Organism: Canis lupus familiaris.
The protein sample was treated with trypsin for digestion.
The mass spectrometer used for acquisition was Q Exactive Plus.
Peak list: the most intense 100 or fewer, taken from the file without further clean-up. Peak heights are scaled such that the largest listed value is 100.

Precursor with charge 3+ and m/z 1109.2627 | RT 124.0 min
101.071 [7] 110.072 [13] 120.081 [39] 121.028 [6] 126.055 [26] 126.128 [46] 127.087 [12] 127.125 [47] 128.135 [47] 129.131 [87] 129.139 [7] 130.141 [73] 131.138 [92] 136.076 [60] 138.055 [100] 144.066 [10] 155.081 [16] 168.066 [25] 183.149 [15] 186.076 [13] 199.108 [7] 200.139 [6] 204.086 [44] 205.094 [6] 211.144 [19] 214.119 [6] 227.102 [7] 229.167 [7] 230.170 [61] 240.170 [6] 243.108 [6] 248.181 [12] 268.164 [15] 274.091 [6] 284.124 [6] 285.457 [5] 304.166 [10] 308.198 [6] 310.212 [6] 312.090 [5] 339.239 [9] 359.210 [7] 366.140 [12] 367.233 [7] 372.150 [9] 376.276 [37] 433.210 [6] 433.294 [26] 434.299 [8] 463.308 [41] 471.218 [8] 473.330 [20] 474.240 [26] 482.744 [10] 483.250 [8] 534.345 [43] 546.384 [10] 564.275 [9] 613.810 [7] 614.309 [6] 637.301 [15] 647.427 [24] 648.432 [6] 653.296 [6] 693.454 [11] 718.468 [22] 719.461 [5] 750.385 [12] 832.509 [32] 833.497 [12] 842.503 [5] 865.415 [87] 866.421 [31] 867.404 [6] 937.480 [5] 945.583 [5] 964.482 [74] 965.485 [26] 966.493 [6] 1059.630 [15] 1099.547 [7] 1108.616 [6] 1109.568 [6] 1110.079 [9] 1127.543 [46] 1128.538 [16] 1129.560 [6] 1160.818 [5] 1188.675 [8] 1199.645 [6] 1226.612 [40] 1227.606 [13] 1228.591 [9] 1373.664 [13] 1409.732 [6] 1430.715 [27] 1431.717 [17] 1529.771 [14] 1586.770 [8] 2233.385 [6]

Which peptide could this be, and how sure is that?
[+229.1629]-EDYLDVYVFGVGPLVNQENINALASK[+229.1629]
Assignment confidence: confident, 99%

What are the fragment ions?
Imm-Q at 101.07; Imm-F at 120.08; tag reporter at 126.13; internal GP-CO at 127.09; tag reporter at 127.13; tag reporter at 128.14; tag reporter at 129.13; tag reporter at 129.14; tag reporter at 130.14; tag reporter at 131.14; Imm-Y at 136.08; internal GP at 155.08; internal PL-CO at 183.15; internal PL at 211.14; internal VN at 214.12; intact tag at 230.17; internal NQ at 243.11; internal GPL at 268.16; internal VFG at 304.17; internal PLV at 310.21; b1 at 359.21; internal VGPL at 367.23; internal NQE at 372.15; y1 at 376.28; y2 at 463.31; internal VNQE at 471.22; b2 at 474.24; y3 at 534.35; b3 at 637.30; y4 at 647.43; y4 isotope at 648.43; y5 at 718.47; b4 at 750.39; y6 at 832.51; b5 at 865.42; b5 isotope at 866.42; y7 at 945.58; b6 at 964.48; b6 isotope at 965.49; b6 2nd isotope at 966.49; y8 at 1059.63; a7 at 1099.55; b7 at 1127.54; b7 isotope at 1128.54; y9 at 1188.68; b8 at 1226.61; b8 isotope at 1227.61; b9 at 1373.66; b10 at 1430.72; b10 isotope at 1431.72; b11 at 1529.77

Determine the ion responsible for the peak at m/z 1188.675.
The m/z 1188.675 peak is y9, meaning the last 9 residues (ENINALASK), charge 1+.